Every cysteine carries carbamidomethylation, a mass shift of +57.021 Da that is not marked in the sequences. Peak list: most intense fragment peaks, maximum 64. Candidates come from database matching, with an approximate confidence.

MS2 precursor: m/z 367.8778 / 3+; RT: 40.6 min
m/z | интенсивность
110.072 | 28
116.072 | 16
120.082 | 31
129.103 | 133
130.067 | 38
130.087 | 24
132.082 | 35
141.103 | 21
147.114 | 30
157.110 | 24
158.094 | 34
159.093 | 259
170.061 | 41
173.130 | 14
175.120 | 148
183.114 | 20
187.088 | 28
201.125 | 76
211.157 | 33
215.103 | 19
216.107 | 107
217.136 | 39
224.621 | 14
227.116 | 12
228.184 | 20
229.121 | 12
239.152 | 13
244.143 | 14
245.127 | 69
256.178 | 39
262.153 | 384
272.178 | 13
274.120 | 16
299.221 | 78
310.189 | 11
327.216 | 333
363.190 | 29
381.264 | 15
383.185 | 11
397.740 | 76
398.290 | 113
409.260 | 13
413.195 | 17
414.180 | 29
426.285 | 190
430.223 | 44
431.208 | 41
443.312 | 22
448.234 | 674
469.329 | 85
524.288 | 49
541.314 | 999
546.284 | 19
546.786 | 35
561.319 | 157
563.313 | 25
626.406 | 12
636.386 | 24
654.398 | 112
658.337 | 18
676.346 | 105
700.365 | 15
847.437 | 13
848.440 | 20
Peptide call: RVAVDLWSR
Confidence in the match: 0.99
Chemical formula: C49H80N16O13
Theoretical neutral mass: 1100.6091 Da
Explained intensity: 82%
Backbone bonds with an ion: 7 of 8
From protein: Interleukin-17 receptor C (IL17RC, Q8NAC3)
Residues: 614-622
Neutral mass: 1100.612 Da
Order not shown by the fragments: R1-V2
Peak annotations:
b2-NH3 2+: 120.082
y1-H2O: 157.110
y1-NH3: 158.094
W immonium: 159.093
y1: 175.120
internal DL-CO: 201.125
internal VD: 215.103
y3-NH3 2+: 216.107
y3 2+: 224.621
a2: 228.184
internal DL: 229.121
b2-NH3: 239.152
y2-H2O: 244.143
y2-NH3: 245.127
b2: 256.178
y2: 262.153
internal WS: 274.120
a3: 299.221
b3-NH3: 310.189
b3: 327.216
a4: 398.290
b4-NH3: 409.260
b4: 426.285
y3-H2O: 430.223
y3-NH3: 431.208
y3: 448.234
b5-NH3: 524.288
b5: 541.314
y4: 561.319
a6: 626.406
b6-H2O: 636.386
b6: 654.398
y5-H2O: 658.337
y5: 676.346

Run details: Organism(s): Homo sapiens. Peptide fragmentation: HCD.